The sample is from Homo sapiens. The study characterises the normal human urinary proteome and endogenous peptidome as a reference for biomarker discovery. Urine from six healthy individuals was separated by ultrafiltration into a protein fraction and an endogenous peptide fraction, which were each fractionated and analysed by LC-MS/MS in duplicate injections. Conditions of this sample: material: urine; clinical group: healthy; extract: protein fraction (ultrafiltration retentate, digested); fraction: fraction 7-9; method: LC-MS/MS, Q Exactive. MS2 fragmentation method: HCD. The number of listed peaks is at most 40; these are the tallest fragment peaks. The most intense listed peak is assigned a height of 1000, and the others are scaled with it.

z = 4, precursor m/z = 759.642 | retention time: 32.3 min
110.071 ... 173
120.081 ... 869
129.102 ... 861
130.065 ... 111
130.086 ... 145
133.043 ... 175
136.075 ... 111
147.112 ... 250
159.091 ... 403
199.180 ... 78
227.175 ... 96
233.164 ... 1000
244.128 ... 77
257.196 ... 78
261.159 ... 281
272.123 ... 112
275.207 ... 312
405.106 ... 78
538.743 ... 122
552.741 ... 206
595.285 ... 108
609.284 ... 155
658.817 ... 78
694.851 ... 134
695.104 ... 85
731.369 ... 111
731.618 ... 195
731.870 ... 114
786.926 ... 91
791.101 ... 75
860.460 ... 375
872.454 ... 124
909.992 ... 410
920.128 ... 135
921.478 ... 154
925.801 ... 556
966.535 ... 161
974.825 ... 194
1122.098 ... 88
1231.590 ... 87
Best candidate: LFC[Carbamidomethyl]EDKSSHLVFINTREEQQWIKK
Confidence: near certain
Monoisotopic mass: 3034.5335 Da
Intensity explained: 86%
Source protein: Collectin-12 (COLEC12, Q5KU26)
Protein positions: 633-656
Residues whose order the peaks leave open: E4-D5, S7-H9, I13-Q20, W21-I22
Annotation:
110.071 ... 173 imm(H)
120.081 ... 869 imm(F)
129.102 ... 861 y1-H2O
130.065 ... 111 unknown
130.086 ... 145 y1-NH3
133.043 ... 175 imm(C(cam))
136.075 ... 111 unknown
147.112 ... 250 y1
159.091 ... 403 imm(W)
199.180 ... 78 unknown
227.175 ... 96 unknown
233.164 ... 1000 a2
244.128 ... 77 int(DK)
257.196 ... 78 y2-H2O
261.159 ... 281 b2
272.123 ... 112 unknown
275.207 ... 312 y2
405.106 ... 78 int(C[Carbamidomethyl]ED)
538.743 ... 122 unknown
552.741 ... 206 b9^2
595.285 ... 108 unknown
609.284 ... 155 b10^2
658.817 ... 78 b11^2
694.851 ... 134 unknown
695.104 ... 85 unknown
731.369 ... 111 y23^4
731.618 ... 195 y23^4 M+1
731.870 ... 114 y23^4 M+2
786.926 ... 91 y12^2
791.101 ... 75 y19^3
860.460 ... 375 y13^2
872.454 ... 124 y21^3
909.992 ... 410 y14^2
920.128 ... 135 unknown
921.478 ... 154 unknown
925.801 ... 556 y22^3
966.535 ... 161 y15^2
974.825 ... 194 y23^3
1122.098 ... 88 y18^2
1231.590 ... 87 b20^2